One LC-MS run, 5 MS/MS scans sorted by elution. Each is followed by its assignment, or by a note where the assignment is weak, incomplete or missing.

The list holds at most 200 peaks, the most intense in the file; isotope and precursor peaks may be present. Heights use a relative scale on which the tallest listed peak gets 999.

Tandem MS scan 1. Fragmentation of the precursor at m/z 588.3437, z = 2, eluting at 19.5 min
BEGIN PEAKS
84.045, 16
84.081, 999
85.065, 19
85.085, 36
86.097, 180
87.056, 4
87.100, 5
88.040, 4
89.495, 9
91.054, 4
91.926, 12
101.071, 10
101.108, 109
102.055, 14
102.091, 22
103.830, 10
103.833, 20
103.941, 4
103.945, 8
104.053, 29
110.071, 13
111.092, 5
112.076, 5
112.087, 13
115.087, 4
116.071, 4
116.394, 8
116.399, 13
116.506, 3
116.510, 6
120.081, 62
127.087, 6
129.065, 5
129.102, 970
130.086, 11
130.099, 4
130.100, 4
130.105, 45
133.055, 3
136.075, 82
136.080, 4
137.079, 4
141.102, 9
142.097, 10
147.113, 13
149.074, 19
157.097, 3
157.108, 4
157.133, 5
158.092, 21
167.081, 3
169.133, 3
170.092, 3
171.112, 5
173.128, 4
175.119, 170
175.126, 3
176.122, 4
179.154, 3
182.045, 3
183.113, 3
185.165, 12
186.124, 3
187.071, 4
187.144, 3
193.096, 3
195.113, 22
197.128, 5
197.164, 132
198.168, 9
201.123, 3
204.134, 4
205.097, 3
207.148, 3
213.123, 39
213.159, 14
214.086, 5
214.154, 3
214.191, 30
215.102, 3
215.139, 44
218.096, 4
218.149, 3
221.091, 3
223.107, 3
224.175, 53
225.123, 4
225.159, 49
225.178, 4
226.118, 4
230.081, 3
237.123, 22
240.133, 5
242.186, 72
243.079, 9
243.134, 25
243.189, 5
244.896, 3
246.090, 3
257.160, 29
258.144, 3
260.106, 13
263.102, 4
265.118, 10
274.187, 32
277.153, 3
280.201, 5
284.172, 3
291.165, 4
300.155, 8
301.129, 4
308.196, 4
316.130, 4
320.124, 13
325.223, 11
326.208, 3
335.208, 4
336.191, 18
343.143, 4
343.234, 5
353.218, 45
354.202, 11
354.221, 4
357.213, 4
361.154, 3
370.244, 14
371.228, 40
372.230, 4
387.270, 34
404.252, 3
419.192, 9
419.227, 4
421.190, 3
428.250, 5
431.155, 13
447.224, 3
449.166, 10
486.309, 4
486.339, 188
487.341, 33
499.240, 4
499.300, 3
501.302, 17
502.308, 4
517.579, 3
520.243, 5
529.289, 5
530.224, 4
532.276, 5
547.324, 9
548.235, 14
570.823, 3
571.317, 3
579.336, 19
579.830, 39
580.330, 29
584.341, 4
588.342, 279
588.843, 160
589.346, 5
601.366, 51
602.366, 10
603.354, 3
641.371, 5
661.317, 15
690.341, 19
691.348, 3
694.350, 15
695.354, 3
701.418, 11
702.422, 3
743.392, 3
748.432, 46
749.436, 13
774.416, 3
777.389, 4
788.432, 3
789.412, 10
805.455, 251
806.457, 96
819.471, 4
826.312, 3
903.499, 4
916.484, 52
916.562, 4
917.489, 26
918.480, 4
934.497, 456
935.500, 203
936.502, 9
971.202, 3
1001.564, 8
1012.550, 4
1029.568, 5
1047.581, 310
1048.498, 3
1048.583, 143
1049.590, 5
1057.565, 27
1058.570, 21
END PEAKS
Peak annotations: none
Candidate: unidentified

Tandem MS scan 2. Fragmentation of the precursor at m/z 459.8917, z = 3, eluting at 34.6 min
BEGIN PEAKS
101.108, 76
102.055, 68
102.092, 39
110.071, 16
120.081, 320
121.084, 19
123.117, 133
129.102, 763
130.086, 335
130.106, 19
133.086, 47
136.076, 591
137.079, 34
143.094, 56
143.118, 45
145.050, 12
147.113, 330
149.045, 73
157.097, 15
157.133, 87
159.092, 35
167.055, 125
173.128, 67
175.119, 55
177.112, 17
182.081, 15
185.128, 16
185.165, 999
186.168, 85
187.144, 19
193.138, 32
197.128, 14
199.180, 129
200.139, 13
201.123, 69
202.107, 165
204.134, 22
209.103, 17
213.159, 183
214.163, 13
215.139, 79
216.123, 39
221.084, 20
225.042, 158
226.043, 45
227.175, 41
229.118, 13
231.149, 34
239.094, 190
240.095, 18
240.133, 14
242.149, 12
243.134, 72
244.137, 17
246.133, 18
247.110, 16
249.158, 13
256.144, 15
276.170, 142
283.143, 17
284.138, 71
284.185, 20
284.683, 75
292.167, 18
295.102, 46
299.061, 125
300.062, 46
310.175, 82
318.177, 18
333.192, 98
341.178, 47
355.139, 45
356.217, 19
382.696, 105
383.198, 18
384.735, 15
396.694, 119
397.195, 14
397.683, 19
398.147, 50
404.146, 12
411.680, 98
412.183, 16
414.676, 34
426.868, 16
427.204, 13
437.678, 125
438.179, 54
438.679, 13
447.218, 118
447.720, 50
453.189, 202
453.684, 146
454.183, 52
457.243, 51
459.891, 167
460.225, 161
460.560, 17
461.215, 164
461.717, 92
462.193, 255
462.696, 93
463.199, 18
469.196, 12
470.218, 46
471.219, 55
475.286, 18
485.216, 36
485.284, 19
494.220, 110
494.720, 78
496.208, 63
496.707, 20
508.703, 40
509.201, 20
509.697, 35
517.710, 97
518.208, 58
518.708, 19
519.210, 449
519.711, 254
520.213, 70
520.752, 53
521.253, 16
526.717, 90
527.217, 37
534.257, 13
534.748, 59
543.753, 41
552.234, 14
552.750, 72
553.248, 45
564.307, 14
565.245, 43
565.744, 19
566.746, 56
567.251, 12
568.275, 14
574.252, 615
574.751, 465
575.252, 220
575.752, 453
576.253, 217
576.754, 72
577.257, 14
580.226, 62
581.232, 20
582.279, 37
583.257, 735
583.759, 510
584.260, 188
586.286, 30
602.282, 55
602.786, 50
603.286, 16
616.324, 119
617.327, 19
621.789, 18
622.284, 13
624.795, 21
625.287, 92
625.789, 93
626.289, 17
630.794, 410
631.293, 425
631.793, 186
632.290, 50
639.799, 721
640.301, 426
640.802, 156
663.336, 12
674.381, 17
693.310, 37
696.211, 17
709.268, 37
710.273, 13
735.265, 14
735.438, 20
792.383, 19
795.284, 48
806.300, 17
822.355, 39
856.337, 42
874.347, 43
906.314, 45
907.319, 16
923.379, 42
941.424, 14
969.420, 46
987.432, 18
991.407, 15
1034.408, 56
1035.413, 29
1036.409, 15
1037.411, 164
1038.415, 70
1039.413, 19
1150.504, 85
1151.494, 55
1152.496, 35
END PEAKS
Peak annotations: y1 147.113 | y2 310.175 | y3 457.243 | y4 586.286 | y7 923.379 | y7++ 462.193 | y8++ 526.717 | y9++ 583.257 | y10++ 639.799 | y10+++ 426.868 | b2 213.159 | b7 792.383 | y1-H2O 129.102 | y1-NH3 130.086 | y2-H2O 292.167 | y4-H2O 568.275 | y5-H2O 735.265 | y6-H2O 806.300 | y6-NH3++ 404.146 | y7-H2O++ 453.189 | y7-NH3++ 453.684 | y8-H2O 1034.408 | y8-H2O++ 517.710 | y9-H2O++ 574.252 | y10-H2O++ 630.794 | a2 185.165 | precursor+++ 459.891 | internal-IL-CO 199.180 | internal-EV-CO 201.123 | internal-LE-CO 215.139 | internal-IL 227.175 | internal-EV 229.118 | internal-LE 243.134 | internal-ILE 356.217 | imm. K 101.108 | imm. E 102.055 | imm. F 120.081 | imm. Y 136.076 | imm. F isotope 121.084 | y1-H2O isotope 130.106 | imm. Y isotope 137.079 | a2 isotope 186.168 | b2 isotope 214.163 | internal-LE isotope 244.137 | y10+++ isotope 427.204 | y7-NH3++ isotope 454.183 | precursor+++ isotope 460.225 | precursor+++ 2nd isotope 460.560 | y7++ isotope 462.696 | y7++ 2nd isotope 463.199 | y8-H2O++ isotope 518.208 | y8-H2O++ 2nd isotope 518.708 | y8++ isotope 527.217 | y9-H2O++ isotope 574.751 | y9-H2O++ 2nd isotope 575.252 | y9++ isotope 583.759 | y9++ 2nd isotope 584.260 | y10-H2O++ isotope 631.293 | y10-H2O++ 2nd isotope 631.793 | y10-H2O++ 3rd isotope 632.290 | y10++ isotope 640.301 | y10++ 2nd isotope 640.802 | y8-H2O isotope 1035.413 | y8-H2O 2nd isotope 1036.409
Candidate: VILEVAEEFYK, carrying a calcium ion in place of two protons (+37.947 Da) at an undetermined site
Probability correct: 90%

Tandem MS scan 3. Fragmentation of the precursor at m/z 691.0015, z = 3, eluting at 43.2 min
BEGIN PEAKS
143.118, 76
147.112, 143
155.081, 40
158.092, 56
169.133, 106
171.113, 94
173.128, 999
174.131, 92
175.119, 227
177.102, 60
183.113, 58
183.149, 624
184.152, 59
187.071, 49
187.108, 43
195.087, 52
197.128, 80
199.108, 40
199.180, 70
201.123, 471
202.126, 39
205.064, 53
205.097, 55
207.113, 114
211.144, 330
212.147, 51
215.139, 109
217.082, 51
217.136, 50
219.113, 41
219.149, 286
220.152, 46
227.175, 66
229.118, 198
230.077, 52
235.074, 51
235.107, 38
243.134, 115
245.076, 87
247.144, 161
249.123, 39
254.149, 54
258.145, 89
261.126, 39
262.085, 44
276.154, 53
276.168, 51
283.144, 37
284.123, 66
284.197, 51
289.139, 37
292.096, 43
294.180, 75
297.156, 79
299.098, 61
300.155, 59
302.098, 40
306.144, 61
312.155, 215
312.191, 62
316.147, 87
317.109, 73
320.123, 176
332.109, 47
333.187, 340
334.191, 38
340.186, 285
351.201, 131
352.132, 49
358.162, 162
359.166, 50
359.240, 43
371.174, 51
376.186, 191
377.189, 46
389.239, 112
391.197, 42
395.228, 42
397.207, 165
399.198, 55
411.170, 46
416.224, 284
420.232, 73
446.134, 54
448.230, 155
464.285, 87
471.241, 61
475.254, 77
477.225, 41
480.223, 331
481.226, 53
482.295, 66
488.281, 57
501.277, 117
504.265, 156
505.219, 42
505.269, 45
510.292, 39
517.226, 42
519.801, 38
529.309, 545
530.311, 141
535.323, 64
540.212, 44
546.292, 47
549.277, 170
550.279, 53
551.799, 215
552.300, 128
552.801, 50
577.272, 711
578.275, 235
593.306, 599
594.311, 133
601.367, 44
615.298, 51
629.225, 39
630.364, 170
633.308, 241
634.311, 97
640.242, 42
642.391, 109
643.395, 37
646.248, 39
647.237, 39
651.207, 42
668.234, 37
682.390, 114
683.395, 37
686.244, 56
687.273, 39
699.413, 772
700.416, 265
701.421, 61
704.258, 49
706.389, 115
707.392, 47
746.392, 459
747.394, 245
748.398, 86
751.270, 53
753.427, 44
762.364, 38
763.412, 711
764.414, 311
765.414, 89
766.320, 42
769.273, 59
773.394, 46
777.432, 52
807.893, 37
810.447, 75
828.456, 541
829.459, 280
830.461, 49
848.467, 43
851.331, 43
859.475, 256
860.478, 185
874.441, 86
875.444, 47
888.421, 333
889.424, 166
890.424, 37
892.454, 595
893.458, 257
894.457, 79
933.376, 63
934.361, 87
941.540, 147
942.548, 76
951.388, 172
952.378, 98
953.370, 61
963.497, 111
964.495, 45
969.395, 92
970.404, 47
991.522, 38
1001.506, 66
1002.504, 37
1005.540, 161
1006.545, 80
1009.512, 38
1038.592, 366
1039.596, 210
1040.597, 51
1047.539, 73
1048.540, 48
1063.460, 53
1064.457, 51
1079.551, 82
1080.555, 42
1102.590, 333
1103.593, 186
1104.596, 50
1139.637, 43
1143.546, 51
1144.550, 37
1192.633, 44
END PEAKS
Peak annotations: y1 175.119 | y2 276.168 | y3 333.187 | y4 480.223 | y5 593.306 | y5++ 297.156 | y6 706.389 | y7 763.412 | y8 892.454 | y9 1005.540 | y10 1102.590 | y10++ 551.799 | b2 201.123 | y1-NH3 158.092 | y4-CH4SO 416.224 | y5-CH4SO 529.309 | y6-CH4SO 642.391 | y7-CH4SO 699.413 | y7-NH3 746.392 | y8-CH4SO 828.456 | y8-H2O 874.441 | y9-CH4SO 941.540 | y10-CH4SO 1038.592 | y10-CH4SO++ 519.801 | y11-CH4SO 1139.637 | b2-H2O 183.113 | b3-H2O 312.155 | a2 173.128 | internal-GII 284.197 | internal-TPL-H2O 294.180 | internal-LEG 300.155 | internal-GFT 306.144 | internal-TPL 312.191 | internal-EN[+0.9840]S 332.109 | internal-PLE 340.186 | internal-IEN[+0.9840] 358.162 | internal-PLEG 397.207 | internal-PLEGI 510.292 | a2 isotope 174.131 | b2 isotope 202.126 | y3 isotope 334.191 | internal-IEN[+0.9840] isotope 359.166 | y4 isotope 481.226 | y5-CH4SO isotope 530.311 | y10++ isotope 552.300 | y10++ 2nd isotope 552.801 | y5 isotope 594.311 | y6-CH4SO isotope 643.395 | y7-CH4SO isotope 700.416 | y7-CH4SO 2nd isotope 701.421 | y6 isotope 707.392 | y7-NH3 isotope 747.394 | y7-NH3 2nd isotope 748.398 | y7 isotope 764.414 | y7 2nd isotope 765.414 | y8-CH4SO isotope 829.459 | y8-CH4SO 2nd isotope 830.461 | y8-H2O isotope 875.444 | y8 isotope 893.458 | y8 2nd isotope 894.457 | y9-CH4SO isotope 942.548 | y9 isotope 1006.545 | y10-CH4SO isotope 1039.596 | y10-CH4SO 2nd isotope 1040.597 | y10 isotope 1103.593 | y10 2nd isotope 1104.596
Candidate: SIEN[+0.9840]SMGFTPLEGIIM[+15.9949]GTR as its M+1 isotope
Probability correct: 85%
Share of listed intensity explained: 53%; Residues whose order the peaks leave open: S1-I2, E3-T9

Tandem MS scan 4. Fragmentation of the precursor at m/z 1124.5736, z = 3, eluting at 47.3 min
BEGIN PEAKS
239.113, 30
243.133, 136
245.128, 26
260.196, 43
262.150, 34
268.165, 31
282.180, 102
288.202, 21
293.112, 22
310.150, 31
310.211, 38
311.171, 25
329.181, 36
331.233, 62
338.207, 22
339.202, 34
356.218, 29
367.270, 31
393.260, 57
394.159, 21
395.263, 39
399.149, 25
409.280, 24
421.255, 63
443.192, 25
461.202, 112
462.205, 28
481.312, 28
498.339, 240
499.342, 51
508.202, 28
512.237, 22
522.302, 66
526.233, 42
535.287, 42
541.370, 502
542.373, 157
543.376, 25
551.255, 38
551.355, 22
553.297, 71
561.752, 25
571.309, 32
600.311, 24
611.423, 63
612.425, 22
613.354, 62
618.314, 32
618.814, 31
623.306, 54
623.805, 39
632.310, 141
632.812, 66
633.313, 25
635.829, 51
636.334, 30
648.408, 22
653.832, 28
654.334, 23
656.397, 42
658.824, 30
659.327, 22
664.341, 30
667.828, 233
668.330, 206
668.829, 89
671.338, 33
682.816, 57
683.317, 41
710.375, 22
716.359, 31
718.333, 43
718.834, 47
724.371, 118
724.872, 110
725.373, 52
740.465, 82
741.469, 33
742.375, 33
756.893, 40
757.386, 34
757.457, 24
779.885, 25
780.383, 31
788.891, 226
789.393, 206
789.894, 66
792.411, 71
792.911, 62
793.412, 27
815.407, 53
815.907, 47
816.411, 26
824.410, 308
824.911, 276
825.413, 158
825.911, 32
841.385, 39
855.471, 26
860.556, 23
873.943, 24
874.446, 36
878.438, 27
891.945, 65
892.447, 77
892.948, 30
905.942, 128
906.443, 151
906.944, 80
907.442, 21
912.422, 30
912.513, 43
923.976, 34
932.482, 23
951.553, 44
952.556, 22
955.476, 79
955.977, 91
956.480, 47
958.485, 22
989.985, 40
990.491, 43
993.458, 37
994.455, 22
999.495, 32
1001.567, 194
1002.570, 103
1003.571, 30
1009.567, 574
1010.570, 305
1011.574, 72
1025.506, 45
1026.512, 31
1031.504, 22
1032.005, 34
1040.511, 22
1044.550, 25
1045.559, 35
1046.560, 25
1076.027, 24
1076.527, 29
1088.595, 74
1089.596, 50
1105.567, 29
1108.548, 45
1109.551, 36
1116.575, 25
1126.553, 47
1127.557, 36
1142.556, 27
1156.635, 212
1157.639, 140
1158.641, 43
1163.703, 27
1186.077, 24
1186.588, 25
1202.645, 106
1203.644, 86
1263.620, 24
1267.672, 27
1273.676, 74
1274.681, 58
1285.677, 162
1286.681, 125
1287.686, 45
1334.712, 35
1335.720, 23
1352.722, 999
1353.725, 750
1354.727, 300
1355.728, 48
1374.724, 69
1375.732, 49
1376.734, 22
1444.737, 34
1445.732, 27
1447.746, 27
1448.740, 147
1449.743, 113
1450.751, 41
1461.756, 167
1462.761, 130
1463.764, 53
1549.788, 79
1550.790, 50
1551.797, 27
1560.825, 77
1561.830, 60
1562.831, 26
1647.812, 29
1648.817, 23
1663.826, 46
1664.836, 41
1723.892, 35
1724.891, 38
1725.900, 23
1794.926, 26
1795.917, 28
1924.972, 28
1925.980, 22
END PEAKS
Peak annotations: y2 260.196 | y3 331.233 | y5 541.370 | y6 656.397 | y9 1001.567 | y10 1088.595 | y11 1202.645 | y12 1273.676 | y13 1374.724 | y14 1461.756 | y15 1560.825 | y16 1723.892 | y17 1794.926 | b4 421.255 | b5 522.302 | b8 841.385 | b9 912.422 | b10 1025.506 | b11 1126.553 | b12 1263.620 | b12++ 632.310 | b13++ 667.828 | b14 1447.746 | b14++ 724.371 | b15++ 788.891 | b16 1647.812 | b16++ 824.410 | b17++ 905.942 | b18++ 955.476 | y14-NH3 1444.737 | b11-H2O 1108.548 | b12-H2O++ 623.306 | b13-H2O++ 658.824 | b15-H2O++ 779.885 | b16-H2O++ 815.407 | b19-H2O++ 989.985 | b20-H2O++ 1040.511 | b21-H2O++ 1076.027 | a4 393.260 | internal-HT 239.113 | internal-IE 243.133 | internal-PF 245.128 | internal-PLA 282.180 | internal-AHT 310.150 | internal-PLAI 395.263 | internal-PFTD 461.202 | internal-PFTDPL 671.338 | internal-PFTD isotope 462.205 | y5 isotope 542.373 | y5 2nd isotope 543.376 | b12-H2O++ isotope 623.805 | b12++ isotope 632.812 | b12++ 2nd isotope 633.313 | b13-H2O++ isotope 659.327 | b13++ isotope 668.330 | b13++ 2nd isotope 668.829 | b14++ isotope 724.872 | b14++ 2nd isotope 725.373 | b15-H2O++ isotope 780.383 | b15++ isotope 789.393 | b15++ 2nd isotope 789.894 | b16-H2O++ isotope 815.907 | b16-H2O++ 2nd isotope 816.411 | b16++ isotope 824.911 | b16++ 2nd isotope 825.413 | b16++ 3rd isotope 825.911 | b17++ isotope 906.443 | b17++ 2nd isotope 906.944 | b17++ 3rd isotope 907.442 | b18++ isotope 955.977 | b18++ 2nd isotope 956.480 | b19-H2O++ isotope 990.491 | y9 isotope 1002.570 | y9 2nd isotope 1003.571 | b10 isotope 1026.512 | b21-H2O++ isotope 1076.527 | y10 isotope 1089.596 | b11-H2O isotope 1109.551 | b11 isotope 1127.557 | y11 isotope 1203.644 | y12 isotope 1274.681 | y13 isotope 1375.732 | y13 2nd isotope 1376.734 | y14-NH3 isotope 1445.732 | b14 isotope 1448.740 | b14 2nd isotope 1449.743 | b14 3rd isotope 1450.751 | y14 isotope 1462.761 | y14 2nd isotope 1463.764 | y15 isotope 1561.830 | y15 2nd isotope 1562.831 | b16 isotope 1648.817 | y16 isotope 1724.891 | y16 2nd isotope 1725.900 | y17 isotope 1795.917
Candidate: LVAHTGM[+15.9949]DALTHAIEAYVSTANSPFTDPLAIK as its M+1 isotope
Probability correct: 99%
Share of listed intensity explained: 50%; Residues whose order the peaks leave open: L1-H4, G6-D8, P24-T26, P28-L29, I31-K32

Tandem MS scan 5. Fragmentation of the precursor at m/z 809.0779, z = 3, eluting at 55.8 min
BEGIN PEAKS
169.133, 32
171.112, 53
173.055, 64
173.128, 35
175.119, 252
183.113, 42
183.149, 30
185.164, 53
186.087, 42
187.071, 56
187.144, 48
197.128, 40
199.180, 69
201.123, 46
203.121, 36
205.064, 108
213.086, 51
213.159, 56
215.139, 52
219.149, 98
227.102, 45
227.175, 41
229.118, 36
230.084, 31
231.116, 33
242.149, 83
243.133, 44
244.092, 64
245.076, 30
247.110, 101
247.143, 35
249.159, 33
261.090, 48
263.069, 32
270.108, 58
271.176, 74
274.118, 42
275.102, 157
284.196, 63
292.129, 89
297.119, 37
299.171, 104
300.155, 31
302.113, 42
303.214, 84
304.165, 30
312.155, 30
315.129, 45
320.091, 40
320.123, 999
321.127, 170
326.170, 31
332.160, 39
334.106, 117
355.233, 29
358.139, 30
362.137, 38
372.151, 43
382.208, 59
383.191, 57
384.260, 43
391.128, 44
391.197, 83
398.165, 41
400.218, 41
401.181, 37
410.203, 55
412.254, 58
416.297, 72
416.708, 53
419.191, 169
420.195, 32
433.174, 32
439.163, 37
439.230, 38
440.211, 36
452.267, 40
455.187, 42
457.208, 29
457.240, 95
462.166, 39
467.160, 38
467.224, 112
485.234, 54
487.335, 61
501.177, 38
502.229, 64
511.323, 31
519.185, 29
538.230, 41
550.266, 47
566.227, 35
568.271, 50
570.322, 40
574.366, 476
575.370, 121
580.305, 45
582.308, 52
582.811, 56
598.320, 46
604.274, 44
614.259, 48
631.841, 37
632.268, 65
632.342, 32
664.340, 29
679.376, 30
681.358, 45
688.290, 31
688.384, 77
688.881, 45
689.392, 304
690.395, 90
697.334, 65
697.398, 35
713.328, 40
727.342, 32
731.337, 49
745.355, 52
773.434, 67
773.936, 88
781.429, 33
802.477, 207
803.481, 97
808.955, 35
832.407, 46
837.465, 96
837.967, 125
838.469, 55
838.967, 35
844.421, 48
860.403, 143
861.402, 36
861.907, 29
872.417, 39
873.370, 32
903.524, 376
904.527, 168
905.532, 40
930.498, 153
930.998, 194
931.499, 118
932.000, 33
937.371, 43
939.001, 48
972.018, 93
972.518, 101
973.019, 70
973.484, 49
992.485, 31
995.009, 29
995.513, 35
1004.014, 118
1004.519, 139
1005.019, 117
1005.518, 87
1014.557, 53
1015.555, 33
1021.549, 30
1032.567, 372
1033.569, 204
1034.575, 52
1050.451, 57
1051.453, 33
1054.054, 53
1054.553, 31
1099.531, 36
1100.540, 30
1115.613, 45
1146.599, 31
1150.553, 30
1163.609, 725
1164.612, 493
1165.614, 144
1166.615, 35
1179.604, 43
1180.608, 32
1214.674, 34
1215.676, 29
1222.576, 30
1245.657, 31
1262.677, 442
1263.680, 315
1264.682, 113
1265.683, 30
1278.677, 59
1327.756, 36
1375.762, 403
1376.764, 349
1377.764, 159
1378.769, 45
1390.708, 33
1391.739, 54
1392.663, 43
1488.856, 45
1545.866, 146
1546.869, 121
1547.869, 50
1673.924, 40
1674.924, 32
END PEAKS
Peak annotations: y1 175.119 | y2 303.214 | y3 416.297 | y4 487.335 | y5 574.366 | y6 689.392 | y7 802.477 | y8 903.524 | y8++ 452.267 | y9 1032.567 | y10 1163.609 | y10++ 582.308 | b2 173.055 | b3 320.123 | b4 419.191 | y9-H2O 1014.557 | b3-H2O 302.113 | b4-H2O 401.181 | a3 292.129 | a4 391.197 | internal-GI 171.112 | internal-GAG 186.087 | internal-GE 187.071 | internal-TL-CO 187.144 | internal-TL-H2O 197.128 | internal-II-CO 199.180 | internal-LD-CO 201.123 | internal-VM-CO 203.121 | internal-TL 215.139 | internal-FV-CO 219.149 | internal-II 227.175 | internal-LD 229.118 | internal-VM 231.116 | internal-AGI 242.149 | internal-GEG 244.092 | internal-FV 247.143 | internal-ME 261.090 | internal-GII 284.196 | internal-GAGI 299.171 | internal-GFV 304.165 | internal-GEGA 315.129 | internal-AGII 355.233 | internal-MET 362.137 | b3 isotope 321.127 | b4 isotope 420.195 | y5 isotope 575.370 | y10++ isotope 582.811 | y6 isotope 690.395 | y7 isotope 803.481 | y8 isotope 904.527 | y8 2nd isotope 905.532 | y9-H2O isotope 1015.555 | y9 isotope 1033.569 | y9 2nd isotope 1034.575 | y10 isotope 1164.612 | y10 2nd isotope 1165.614 | y10 3rd isotope 1166.615
Candidate: DGFVMGEGAGIIIMETLDSALKR as its M+2 isotope
Probability correct: 90%
Share of listed intensity explained: 45%; Residues whose order the peaks leave open: D1-G2, M5-I13

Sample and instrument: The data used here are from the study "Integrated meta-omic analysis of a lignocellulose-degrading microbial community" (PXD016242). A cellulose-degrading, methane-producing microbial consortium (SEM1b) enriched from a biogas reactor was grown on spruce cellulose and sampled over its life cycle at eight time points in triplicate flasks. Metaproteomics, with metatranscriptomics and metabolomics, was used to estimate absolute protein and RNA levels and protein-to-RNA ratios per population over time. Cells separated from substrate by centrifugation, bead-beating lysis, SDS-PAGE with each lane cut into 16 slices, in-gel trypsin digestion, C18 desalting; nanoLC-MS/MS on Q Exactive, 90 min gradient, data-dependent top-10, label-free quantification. The sample: organism: SEM1b microbial consortium (Ruminiclostridium thermocellum, Coprothermobacter proteolyticus, Methanothermobacter thermautotrophicus and others); material: cells from culture; medium: spruce cellulose medium; time: 18 h. Protease for the digest: trypsin. Spectra were recorded on Q Exactive using HCD fragmentation.